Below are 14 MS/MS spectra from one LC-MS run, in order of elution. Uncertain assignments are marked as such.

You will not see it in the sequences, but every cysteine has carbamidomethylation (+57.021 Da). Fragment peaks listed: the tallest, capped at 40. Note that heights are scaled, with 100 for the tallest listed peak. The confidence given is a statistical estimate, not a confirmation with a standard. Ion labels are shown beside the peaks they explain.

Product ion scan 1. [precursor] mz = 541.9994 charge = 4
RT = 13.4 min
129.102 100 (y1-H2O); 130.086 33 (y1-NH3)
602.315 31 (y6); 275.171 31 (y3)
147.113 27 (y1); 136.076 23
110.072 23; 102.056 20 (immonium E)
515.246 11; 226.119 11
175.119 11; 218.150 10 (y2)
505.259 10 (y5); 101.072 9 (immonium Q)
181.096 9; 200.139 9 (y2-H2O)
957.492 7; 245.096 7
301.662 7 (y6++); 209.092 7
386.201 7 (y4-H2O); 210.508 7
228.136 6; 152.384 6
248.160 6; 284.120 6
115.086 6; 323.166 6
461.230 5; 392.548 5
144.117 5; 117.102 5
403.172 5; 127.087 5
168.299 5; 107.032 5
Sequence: NDQDKPTEPM(+15.99)STTTPTEGAK at M+1
Confidence: strong, 90%

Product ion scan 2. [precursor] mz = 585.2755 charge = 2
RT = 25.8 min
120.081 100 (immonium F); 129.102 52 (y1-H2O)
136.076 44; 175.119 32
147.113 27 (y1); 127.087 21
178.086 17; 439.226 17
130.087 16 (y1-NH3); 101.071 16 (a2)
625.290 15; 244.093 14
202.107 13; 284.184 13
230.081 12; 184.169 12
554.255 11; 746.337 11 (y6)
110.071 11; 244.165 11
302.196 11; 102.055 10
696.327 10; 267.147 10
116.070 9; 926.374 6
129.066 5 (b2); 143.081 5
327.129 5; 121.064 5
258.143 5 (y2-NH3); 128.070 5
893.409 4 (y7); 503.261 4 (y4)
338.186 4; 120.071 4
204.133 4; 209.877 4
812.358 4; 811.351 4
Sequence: GAFFDQNNQK at M+1
Confidence: very strong, 99%

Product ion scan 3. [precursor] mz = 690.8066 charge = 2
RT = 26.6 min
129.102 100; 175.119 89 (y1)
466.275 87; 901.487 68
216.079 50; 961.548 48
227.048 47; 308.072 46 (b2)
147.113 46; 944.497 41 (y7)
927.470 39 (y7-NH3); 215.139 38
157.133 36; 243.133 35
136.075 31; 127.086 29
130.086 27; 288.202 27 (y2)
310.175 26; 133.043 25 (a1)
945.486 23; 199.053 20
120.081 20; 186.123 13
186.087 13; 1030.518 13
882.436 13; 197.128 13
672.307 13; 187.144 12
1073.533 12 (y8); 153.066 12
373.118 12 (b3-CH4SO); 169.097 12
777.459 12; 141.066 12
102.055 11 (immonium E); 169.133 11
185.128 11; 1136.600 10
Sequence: CM(+15.99)EPCEK(+43.01)VLR
Confidence: very weak, 35%

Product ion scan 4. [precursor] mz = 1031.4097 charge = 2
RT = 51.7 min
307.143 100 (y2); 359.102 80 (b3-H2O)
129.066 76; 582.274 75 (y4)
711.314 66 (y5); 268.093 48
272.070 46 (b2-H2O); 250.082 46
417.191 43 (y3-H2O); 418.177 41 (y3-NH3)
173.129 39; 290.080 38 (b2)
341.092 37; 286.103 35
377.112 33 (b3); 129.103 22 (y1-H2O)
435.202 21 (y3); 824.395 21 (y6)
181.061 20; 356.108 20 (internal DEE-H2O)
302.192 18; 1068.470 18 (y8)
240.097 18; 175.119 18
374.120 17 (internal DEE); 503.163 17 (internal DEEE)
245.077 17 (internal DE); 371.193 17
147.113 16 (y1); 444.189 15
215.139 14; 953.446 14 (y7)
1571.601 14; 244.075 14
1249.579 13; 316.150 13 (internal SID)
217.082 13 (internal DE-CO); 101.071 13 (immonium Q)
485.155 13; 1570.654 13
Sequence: ECSIDEEEDEIEFQCK at M+2
Confidence: very strong, 99%

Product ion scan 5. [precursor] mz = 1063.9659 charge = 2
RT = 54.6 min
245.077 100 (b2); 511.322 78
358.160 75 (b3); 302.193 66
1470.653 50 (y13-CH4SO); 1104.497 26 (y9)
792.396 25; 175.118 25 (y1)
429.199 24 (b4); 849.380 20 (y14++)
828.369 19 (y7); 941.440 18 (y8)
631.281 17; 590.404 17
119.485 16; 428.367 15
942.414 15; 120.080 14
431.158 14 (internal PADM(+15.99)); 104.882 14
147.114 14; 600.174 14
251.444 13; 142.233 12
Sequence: DELAYPADM(+15.99)YLEGSDQHR at M+1
Confidence: strong, 90%

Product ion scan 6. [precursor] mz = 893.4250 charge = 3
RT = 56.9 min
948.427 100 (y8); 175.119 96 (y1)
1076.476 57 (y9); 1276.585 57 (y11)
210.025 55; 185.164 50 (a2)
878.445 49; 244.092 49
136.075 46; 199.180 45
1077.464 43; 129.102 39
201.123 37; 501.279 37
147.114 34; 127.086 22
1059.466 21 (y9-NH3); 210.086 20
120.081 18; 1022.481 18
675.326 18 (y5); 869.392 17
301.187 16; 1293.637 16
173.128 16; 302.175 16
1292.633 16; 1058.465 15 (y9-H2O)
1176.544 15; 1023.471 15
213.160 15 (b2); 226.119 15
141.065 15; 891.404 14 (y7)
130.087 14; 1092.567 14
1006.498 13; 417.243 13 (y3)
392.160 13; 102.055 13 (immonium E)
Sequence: LVTNEEETENEITVQGSEEELER at M+1
Confidence: moderate, 80%
Lower-ranked matches: LVTNEEETEN(+0.98)EITVQGSEEELER (very weak, 5%)

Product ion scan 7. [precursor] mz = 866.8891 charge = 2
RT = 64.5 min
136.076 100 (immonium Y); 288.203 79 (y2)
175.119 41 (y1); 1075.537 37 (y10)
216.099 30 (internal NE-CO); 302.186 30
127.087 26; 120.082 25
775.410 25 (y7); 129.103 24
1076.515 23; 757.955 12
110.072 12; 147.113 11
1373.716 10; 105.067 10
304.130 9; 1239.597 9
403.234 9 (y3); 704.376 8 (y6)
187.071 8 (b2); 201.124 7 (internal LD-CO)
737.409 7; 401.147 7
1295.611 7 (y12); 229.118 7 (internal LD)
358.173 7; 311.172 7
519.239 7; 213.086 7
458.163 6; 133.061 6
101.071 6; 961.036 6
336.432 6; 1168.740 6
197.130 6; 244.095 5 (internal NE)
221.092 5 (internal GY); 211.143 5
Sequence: EGYSGYGNEAGMLDLR at M+1
Confidence: very strong, 99%

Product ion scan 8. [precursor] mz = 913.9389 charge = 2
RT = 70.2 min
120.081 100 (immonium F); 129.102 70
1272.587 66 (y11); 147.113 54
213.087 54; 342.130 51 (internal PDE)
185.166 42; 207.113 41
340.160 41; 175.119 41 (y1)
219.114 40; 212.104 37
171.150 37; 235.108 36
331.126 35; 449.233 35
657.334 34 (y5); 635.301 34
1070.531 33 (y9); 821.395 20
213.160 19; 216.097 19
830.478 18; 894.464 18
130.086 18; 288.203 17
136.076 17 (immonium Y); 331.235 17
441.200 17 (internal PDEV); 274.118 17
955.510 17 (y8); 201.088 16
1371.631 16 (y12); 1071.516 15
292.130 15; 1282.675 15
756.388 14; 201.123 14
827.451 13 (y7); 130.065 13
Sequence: IPDEVSDDQAVATYFR at M+1
Confidence: strong, 90%

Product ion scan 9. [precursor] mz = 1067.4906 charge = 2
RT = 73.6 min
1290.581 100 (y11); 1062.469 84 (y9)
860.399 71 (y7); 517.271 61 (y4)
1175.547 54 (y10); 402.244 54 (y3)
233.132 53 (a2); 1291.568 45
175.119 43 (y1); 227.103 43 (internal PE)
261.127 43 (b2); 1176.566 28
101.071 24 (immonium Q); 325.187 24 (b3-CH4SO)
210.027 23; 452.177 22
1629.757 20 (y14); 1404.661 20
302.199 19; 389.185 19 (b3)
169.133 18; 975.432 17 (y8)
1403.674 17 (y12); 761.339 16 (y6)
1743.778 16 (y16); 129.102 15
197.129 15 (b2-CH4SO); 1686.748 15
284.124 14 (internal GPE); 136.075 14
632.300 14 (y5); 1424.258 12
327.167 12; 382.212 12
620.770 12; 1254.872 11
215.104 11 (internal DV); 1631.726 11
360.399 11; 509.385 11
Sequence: M(+15.99)LQGGPEIDLSDVEDDNLR at M+2
Confidence: very strong, 98%

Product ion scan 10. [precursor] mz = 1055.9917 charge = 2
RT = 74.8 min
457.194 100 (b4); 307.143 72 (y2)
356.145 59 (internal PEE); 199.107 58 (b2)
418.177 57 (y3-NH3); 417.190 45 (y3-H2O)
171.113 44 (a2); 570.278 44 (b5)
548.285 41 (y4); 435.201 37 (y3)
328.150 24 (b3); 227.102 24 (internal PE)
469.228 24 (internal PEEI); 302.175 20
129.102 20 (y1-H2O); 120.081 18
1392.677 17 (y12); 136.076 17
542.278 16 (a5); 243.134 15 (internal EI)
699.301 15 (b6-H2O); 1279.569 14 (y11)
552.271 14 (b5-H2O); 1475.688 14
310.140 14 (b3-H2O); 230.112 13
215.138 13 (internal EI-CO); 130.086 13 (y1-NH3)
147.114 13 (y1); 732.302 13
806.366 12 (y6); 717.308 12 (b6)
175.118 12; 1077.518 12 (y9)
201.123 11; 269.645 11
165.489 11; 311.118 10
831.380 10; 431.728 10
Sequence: TPEEIM(+15.99)IDSSALEEIQCK at M+2
Confidence: very strong, 99%

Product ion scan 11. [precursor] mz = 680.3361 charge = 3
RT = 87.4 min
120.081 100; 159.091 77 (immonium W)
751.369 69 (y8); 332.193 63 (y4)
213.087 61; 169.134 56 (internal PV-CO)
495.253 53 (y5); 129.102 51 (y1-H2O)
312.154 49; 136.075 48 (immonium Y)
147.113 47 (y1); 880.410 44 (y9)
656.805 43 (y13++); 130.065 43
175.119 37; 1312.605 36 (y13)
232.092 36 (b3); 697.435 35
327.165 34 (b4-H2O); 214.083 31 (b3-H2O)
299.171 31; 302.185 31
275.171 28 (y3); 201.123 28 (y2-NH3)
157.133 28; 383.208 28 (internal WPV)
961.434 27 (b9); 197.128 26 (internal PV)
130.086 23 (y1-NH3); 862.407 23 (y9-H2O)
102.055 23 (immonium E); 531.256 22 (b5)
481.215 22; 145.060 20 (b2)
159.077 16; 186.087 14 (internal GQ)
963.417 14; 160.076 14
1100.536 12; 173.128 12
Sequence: SGSIWPVPDVVEAGQYGGAK with a sodium ion in place of a proton (+21.982 Da); the site is not settled
Confidence: strong, 90%

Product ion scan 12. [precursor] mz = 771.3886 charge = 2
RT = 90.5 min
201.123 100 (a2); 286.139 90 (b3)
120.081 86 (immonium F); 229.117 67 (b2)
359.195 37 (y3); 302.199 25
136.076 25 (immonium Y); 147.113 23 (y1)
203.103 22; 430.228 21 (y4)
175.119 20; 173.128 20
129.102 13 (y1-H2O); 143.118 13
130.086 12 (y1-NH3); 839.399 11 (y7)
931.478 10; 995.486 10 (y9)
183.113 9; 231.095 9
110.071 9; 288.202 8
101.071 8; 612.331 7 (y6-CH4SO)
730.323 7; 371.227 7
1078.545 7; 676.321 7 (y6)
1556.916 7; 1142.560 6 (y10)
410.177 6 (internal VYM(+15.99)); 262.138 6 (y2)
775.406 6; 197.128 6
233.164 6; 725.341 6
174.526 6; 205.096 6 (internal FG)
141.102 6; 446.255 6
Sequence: DIGLFGVYM(+15.99)VAPDK at M+1
Confidence: very strong, 99%

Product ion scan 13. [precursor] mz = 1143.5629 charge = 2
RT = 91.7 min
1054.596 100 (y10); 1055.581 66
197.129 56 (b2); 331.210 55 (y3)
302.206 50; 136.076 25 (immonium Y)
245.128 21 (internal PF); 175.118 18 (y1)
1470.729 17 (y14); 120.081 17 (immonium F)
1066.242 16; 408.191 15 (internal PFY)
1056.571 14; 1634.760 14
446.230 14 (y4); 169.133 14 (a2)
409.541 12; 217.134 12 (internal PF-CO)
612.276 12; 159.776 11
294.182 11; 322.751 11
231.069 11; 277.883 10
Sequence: VPFYGSYTEADPVVIAEDGVR at M+2
Confidence: strong, 90%

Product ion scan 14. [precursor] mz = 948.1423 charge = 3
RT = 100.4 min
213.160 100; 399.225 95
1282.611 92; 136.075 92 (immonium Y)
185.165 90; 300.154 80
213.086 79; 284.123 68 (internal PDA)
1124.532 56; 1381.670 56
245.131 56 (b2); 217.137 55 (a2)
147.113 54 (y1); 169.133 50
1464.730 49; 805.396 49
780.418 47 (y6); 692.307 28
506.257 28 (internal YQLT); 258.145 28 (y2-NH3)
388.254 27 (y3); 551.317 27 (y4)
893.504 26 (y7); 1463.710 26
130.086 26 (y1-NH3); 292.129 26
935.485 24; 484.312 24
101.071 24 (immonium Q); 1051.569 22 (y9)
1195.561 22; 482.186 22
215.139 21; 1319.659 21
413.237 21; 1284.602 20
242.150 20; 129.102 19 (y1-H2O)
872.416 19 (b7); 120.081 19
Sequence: LMLEEQQYQLTPDAESALTQYIQK at M+2
Confidence: strong, 90%

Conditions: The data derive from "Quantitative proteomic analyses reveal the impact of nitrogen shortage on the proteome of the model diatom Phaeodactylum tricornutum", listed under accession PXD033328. The sample comes from Phaeodactylum tricornutum. Sample conditions: strain: Pt1 CCMP2561; material: cells; time: 7 days. Proteins were digested with trypsin. Instrument used: Q Exactive HF. Fragmentation used: HCD.